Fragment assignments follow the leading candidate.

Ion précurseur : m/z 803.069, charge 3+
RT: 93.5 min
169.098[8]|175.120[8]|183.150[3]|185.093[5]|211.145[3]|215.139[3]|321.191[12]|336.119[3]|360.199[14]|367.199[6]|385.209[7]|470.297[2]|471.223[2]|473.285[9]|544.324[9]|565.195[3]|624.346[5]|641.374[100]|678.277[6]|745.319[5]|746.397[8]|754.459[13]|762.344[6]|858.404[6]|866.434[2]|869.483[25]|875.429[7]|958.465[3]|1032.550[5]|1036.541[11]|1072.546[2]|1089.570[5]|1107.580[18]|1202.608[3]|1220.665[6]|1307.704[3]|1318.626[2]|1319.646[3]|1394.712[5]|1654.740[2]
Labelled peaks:
  175.12 y1 +R
  360.20 y3 +GQ
  473.29 y4 +I
  544.32 y5 +A
  641.37 y6 +P
  321.19 y6++
  754.46 y7 +I
  869.48 y8 +D
  1032.55 y9 +Y
  471.22 b5
  762.34 b7 +YQ
  875.43 b8 +I
  1089.57 b10 +TL
  1318.63 b13 +GGD
  624.35 y6-NH3
  745.32 b7-NH3
  858.40 b8-NH3
  958.47 b9-H2O
  1072.55 b10-NH3
  169.10 PA internal
  183.15 IP-CO internal
  211.15 IP internal
  215.14 IT internal
  336.12 DGY internal
Hits:
  AGVENYQITLGGDGYDIPAIGQR, confident, 99%
Chemical formula: C105H163N29O36; Bond coverage: 13 of 22; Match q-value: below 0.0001; From protein: Nitrite/sulfite reductase, hemoprotein beta-component, ferrodoxin domain protein (Pden_0655, A1AZS3); Protein positions: 476-498; Taxon: Paracoccus denitrificans; Precursor neutral mass: 2406.185 Da; Stretches of unproven order: A1-N5, Y6-Q7, T9-L10, G11-D13, G21-Q22

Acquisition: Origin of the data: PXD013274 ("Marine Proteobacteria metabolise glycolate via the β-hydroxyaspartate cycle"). The sample was prepared from Paracoccus denitrificans PD1222. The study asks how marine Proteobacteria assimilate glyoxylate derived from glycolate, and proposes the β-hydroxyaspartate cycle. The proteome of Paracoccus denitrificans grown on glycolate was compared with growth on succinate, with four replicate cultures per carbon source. Conditions of this sample: strain: PD1222; material: cells; time: mid-exponential phase; extract: SDS lysate, tryptic peptides (SP3). Digest: trypsin. Run on Q Exactive.